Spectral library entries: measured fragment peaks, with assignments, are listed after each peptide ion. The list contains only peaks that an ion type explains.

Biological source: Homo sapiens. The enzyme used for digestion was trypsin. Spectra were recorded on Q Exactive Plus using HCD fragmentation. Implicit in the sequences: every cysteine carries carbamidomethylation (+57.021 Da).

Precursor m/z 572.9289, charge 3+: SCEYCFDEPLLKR
120.080	6	immonium F
136.076	6	immonium Y
175.118	6	y(1)+
200.139	100	y(3)-NH3++
248.070	6	b(2)+
313.720	6	y(5)++
589.312	5	y(9)++
626.432	12	y(5)+
755.466	9	y(6)+
870.502	7	y(7)+
1017.553	8	y(8)+
Conf.: 98%